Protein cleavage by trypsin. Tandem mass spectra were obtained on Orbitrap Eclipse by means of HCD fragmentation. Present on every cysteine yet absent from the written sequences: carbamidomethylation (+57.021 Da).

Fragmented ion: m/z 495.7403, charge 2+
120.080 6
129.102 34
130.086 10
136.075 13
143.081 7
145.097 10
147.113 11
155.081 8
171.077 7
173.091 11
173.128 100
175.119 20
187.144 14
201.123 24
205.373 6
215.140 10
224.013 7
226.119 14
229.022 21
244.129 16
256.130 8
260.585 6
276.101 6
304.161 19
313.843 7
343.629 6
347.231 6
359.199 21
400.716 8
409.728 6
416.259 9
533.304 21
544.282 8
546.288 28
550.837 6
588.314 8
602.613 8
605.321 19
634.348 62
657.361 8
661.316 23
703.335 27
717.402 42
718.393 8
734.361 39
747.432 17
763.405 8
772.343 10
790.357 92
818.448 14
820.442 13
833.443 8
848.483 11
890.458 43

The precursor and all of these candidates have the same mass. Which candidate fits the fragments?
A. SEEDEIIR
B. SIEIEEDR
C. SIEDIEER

C, peptide SIEDIEER.

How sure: 0.98
Ion assignments: 173.13: a2 | 790.36: y6 | 546.29: y4 | 201.12: b2 | 661.32: y5 | 175.12: y1 | 304.16: y2 | 772.34: y6-18